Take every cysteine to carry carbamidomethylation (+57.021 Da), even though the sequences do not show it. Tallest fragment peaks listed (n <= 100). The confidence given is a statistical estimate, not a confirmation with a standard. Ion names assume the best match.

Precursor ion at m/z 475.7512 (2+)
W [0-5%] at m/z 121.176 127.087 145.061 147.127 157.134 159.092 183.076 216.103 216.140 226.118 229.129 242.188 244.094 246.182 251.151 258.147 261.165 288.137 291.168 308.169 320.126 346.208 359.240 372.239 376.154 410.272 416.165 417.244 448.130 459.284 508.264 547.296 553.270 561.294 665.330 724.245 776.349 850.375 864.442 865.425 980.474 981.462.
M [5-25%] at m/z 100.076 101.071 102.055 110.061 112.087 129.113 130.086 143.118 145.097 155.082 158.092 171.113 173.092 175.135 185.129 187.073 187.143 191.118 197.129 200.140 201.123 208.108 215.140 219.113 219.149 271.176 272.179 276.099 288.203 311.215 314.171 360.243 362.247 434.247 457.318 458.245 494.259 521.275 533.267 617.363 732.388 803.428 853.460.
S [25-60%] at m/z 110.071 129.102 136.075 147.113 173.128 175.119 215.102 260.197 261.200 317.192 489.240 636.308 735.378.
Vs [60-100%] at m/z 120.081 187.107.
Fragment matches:
- y1 +R, 175.119
- y2 +I, 288.203
- y3 +E, 417.244
- y5 +TV, 617.363
- y6 +D, 732.388
- y7 +A, 803.428
- b2 +FA, 219.113
- y1-NH3, 158.092
- y2-NH3, 271.176
- a2, 191.118
- imm E, 102.055
- imm R-NH3, 112.087
- imm F, 120.081
- imm R, 129.113
Assignment: FADTVEIR
Certainty: 98%
Next best: none close
PTMs: none; Elemental formula: C42H67N11O14; Calculated monoisotopic mass: 949.4869 Da; Precursor mass error: +1.0 ppm; Neutral mass: 949.488 Da

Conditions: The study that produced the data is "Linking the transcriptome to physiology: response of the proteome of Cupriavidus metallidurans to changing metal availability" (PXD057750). The sample analysed here came from Cupriavidus metallidurans CH34. The sample: medium: Tris-buffered mineral salt medium with sodium gluconate. Digestion: trypsin. The mass spectrometer used was Orbitrap Exploris 480, with HCD as the fragmentation method.